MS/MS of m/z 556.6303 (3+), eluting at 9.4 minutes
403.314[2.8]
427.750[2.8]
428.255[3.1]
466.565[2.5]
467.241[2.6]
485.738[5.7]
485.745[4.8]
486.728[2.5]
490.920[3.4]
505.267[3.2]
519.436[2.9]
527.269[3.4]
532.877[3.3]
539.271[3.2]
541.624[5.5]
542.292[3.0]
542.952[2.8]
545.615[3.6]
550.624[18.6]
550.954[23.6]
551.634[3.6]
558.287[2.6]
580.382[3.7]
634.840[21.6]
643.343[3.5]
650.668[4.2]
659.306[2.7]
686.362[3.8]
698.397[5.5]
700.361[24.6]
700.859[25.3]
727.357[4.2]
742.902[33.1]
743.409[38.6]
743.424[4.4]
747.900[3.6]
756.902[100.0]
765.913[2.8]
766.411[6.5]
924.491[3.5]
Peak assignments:
y8++ 485.745
b7 698.397
b8++ 427.750
b12++ 634.840
b13++ 700.361
b14++ 756.902
b14-H2O++ 747.900
prec-H2O+++ 550.624
prec-NH3+++ 550.954
b8++ iso1 428.255
b13++ iso1 700.859
Rank 1: AKGRVADRSPTEMLH
Match confidence: good
Lower-ranked matches: nothing close
Mods: none
Molecular formula: C69H118N24O22S
Error: +7.0 ppm
Matched intensity: 58%
Bonds covered: 5 of 14
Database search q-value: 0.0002

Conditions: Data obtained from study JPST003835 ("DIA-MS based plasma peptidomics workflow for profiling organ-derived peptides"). Sample from Mus musculus. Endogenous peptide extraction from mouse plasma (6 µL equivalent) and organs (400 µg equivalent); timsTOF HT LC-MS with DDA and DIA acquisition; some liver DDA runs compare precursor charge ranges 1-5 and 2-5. The sample: material: cerebellum; extract: endogenous peptide extract. No digest: the peptides were measured without adding a protease. The mass spectrometer was timsTOF HT.